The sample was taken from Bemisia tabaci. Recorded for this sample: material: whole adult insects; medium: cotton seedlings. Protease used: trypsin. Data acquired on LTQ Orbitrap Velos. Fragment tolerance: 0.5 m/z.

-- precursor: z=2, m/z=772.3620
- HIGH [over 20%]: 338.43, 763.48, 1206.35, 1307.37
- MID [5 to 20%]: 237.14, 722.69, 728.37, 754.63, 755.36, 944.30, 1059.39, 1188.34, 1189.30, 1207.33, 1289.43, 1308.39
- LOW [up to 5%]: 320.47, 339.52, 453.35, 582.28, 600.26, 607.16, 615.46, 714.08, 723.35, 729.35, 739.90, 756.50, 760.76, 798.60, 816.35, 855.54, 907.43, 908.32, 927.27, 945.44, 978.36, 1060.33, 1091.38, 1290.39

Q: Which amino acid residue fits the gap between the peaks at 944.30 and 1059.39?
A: The gap comes to 115.09. The residue that fits is aspartate (D), residue mass 115.03.

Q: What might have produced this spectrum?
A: VHTFDQSYLDYR (prob. 0.99)

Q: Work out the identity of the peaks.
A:
816.35  y6
944.30  y7
1059.39  y8
1307.37  y10
237.14  b2
600.26  b5
728.37  b6
978.36  b8
1091.38  b9
927.27  y7-NH3
1289.43  y10-H2O
582.28  b5-H2O
338.43  y2 or b3
1188.34  b10-H2O or y9-H2O
1206.35  y9 or b10
763.48  precursor-H2O++
945.44  y7 isotope
1060.33  y8 isotope
1290.39  y10-H2O isotope
1308.39  y10 isotope